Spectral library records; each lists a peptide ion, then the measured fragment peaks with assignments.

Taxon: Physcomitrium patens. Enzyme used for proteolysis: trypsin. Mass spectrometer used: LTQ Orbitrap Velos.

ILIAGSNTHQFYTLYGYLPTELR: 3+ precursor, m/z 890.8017
175.118 <1.3%> = y1; 199.180 <3.6%> = a2; 227.174 <6.2%> = b2; 288.204 <1.7%> = y2; 340.259 <1.8%> = b3; 518.303 <1.6%>;
556.319 <1.1%>; 568.248 <3.0%>; 598.324 <3.3%> = y5-NH3; 615.344 <35.8%> = y5; 641.338 <2.4%>; 658.327 <2.0%>;
728.430 <14.8%> = y6; 766.391 <2.6%>; 809.382 <2.5%>; 843.371 <2.8%>; 845.470 <4.7%>; 872.467 <9.7%>;
935.395 <3.3%>; 948.512 <86.0%> = y8; 956.454 <4.3%>; 1006.422 <7.0%>; 1018.419 <7.6%>; 1035.547 <7.3%> = b10;
1050.094 <19.4%>; 1089.482 <15.5%>; 1111.577 <100.0%> = y9; 1119.511 <8.6%>; 1202.550 <15.9%>; 1202.557 <4.4%>;
1225.666 <14.7%>; 1325.707 <25.8%> = y11; 1428.731 <25.5%> = b13-H2O; 1446.715 <9.8%> = b13; 1635.842 <25.7%> = y13; 1739.931 <11.0%>;
1763.888 <15.7%> = y14; 2099.178 <4.0%>; 2233.163 <7.9%>; 2260.116 <10.3%> = y19; 2314.094 <9.7%> = y20-NH3; 2331.156 <26.3%> = y20
Confidence in the match: 99%

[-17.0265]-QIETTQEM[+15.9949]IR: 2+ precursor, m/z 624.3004
175.118 <4.4%> = y1; 197.128 <4.1%> = a2; 354.166 <4.7%> = b3; 389.751 <2.7%>; 435.238 <4.0%> = y3; 437.199 <2.3%> = b4-H2O;
455.211 <2.9%> = b4; 469.297 <6.0%>; 500.281 <4.9%> = y4-CH4SO; 518.303 <2.8%>; 520.234 <4.0%>; 538.249 <6.5%> = b5-H2O;
554.873 <8.8%>; 564.279 <14.6%> = y4; 591.064 <2.7%>; 598.379 <4.2%>; 604.882 <68.7%>; 608.413 <3.8%>;
615.406 <3.3%>; 615.855 <3.1%>; 617.323 <5.3%>; 617.548 <2.4%>; 619.381 <2.8%>; 628.340 <11.7%> = y5-CH4SO;
660.408 <2.2%>; 668.410 <2.4%>; 672.407 <2.5%>; 675.320 <6.7%> = y5-NH3; 676.145 <2.6%>; 692.337 <33.0%> = y5;
693.658 <2.6%>; 693.926 <5.2%>; 710.149 <3.7%>; 724.442 <2.6%>; 726.614 <2.6%>; 729.389 <14.8%> = y6-CH4SO;
768.613 <2.8%>; 787.442 <12.1%>; 793.386 <35.7%> = y6; 800.355 <3.5%>; 805.966 <3.0%>; 813.341 <2.8%>;
820.235 <3.0%>; 830.434 <12.3%> = y7-CH4SO; 858.395 <5.3%>; 873.474 <3.4%>; 894.431 <25.6%> = y7; 929.510 <5.4%>;
959.505 <4.1%>; 1016.545 <4.0%>; 1073.474 <9.5%> = b9; 1082.691 <3.8%>; 1138.238 <7.9%>; 1146.668 <4.2%>;
1182.692 <26.4%>; 1193.610 <5.2%>; 1195.241 <5.2%>; 1214.150 <4.2%>; 1237.220 <4.4%>; 1246.697 <100.0%>;
1375.779 <8.3%>; 1440.242 <4.4%>; 1499.854 <5.3%>; 1557.850 <10.4%>
Confidence in the match: 99%

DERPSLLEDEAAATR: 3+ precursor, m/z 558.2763
170.117 <1.2%>; 175.119 <2.8%> = y1; 347.202 <1.8%> = y3; 401.186 <1.5%>; 418.243 <5.6%> = y4; 465.785 <1.6%>;
489.278 <9.5%> = y5; 506.307 <1.6%>; 514.646 <1.9%>; 519.965 <1.2%>; 534.136 <1.7%>; 540.300 <1.8%> = internal-PSLLE;
545.324 <2.7%>; 547.848 <3.9%>; 548.095 <2.8%>; 549.319 <11.5%>; 565.320 <1.7%>; 568.248 <1.9%>;
576.363 <2.2%>; 605.406 <2.2%>; 607.872 <3.3%>; 614.143 <2.0%>; 616.387 <1.8%>; 618.313 <4.6%> = y6;
621.894 <4.5%>; 629.029 <2.0%>; 629.833 <2.2%>; 639.618 <2.5%>; 647.363 <4.3%>; 670.343 <4.8%>;
672.738 <2.2%>; 682.773 <1.8%>; 683.341 <2.1%>; 696.395 <2.7%>; 698.347 <20.9%> = b6; 709.891 <2.9%>;
711.420 <3.1%>; 724.290 <3.2%>; 727.940 <2.9%>; 733.352 <15.2%> = y7; 738.446 <3.0%>; 763.445 <4.5%>;
769.464 <3.6%>; 811.429 <20.3%> = b7; 844.377 <5.2%> = y8-H2O; 852.011 <4.3%>; 862.381 <8.8%> = y8; 940.470 <11.2%> = b8;
946.533 <6.5%>; 1026.599 <5.0%>; 1049.622 <8.6%>; 1055.498 <18.8%> = b9; 1076.688 <5.8%>; 1082.846 <3.4%>;
1085.663 <14.3%>; 1095.575 <4.3%>; 1138.212 <7.7%>; 1360.449 <6.7%>; 1607.992 <54.2%>; 1629.994 <24.7%>;
1651.077 <7.5%>; 1671.980 <100.0%>; 1763.104 <12.8%>; 1979.163 <7.4%>
Confidence in the match: 99%

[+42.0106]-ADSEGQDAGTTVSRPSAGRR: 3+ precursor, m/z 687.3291
175.118 <2.3%> = y1; 229.081 <2.2%> = b2; 288.118 <1.9%> = a3; 298.102 <4.8%> = b3-H2O; 314.097 <1.3%>; 316.113 <2.8%> = b3;
427.146 <5.3%> = b4-H2O; 443.752 <1.9%> = y8^2+; 445.152 <1.5%> = b4; 493.289 <1.5%> = y9^2+; 502.190 <1.4%>; 517.191 <1.6%>;
539.606 <1.4%>; 543.807 <1.5%> = y10^2+; 594.330 <1.7%> = y11^2+; 637.350 <2.8%>; 649.849 <3.7%> = y13-NH3^2+; 770.900 <2.6%> = y15-H2O^2+;
850.917 <3.4%>; 876.472 <1.0%>; 907.448 <3.2%> = y18-H2O^2+; 965.440 <3.3%> = y19-NH3^2+; 1159.617 <3.0%>; 1169.645 <1.7%> = y11-H2O;
1226.654 <5.8%> = y12-H2O; 1244.677 <19.9%> = y12; 1315.714 <41.6%> = y13; 1338.381 <5.3%>; 1413.723 <14.5%> = y14-NH3; 1430.740 <48.3%> = y14;
1441.704 <3.3%>; 1441.719 <6.6%>; 1459.727 <4.7%>; 1540.770 <2.1%> = y15-H2O; 1541.780 <8.7%> = y15-NH3; 1555.787 <7.2%>;
1558.804 <18.4%> = y15; 1573.819 <4.6%>; 1580.783 <8.6%>; 1597.806 <13.7%> = y16-H2O; 1598.798 <43.8%> = y16-NH3; 1615.820 <100.0%> = y16;
1726.841 <15.7%> = y17-H2O; 1744.868 <23.2%> = y17; 1831.889 <11.2%>; 1831.901 <8.1%> = y18; 1945.972 <9.5%>; 1946.938 <9.9%> = y19;
2041.958 <11.7%>; 2059.956 <41.8%> = p
Confidence in the match: 99%